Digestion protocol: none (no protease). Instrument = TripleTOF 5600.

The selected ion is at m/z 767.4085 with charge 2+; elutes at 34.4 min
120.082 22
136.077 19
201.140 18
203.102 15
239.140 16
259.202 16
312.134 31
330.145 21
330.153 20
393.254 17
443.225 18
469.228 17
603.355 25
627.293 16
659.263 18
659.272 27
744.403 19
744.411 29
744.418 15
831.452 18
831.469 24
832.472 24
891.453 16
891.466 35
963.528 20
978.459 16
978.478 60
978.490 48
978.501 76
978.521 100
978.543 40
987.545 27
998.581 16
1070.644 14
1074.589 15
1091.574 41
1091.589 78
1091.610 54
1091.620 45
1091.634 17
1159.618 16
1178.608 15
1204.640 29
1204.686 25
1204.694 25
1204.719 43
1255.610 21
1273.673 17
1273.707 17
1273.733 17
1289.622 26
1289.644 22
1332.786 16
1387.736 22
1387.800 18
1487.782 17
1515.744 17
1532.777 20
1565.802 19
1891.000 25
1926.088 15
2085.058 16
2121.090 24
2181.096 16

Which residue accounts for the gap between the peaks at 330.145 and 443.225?
Measured gap 113.080 versus residue mass 113.084: a match to leucine or isoleucine (L/I).

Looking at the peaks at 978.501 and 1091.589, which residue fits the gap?
A gap of 113.088 fits leucine or isoleucine (L/I), residue mass 113.084.

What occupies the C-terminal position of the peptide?
Glutamine (Q).

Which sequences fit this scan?
* NSQLLSFVRDLNQ [99%]

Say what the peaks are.
744.403,y6
891.466,y7
978.501,y8
1091.589,y9
1204.686,y10
330.145,b3
443.225,b4
1387.736,b12
312.134,b3-H2O
120.082,F immonium

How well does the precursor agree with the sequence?
By calculation the m/z is 767.4046, which means an error of +5.0 ppm.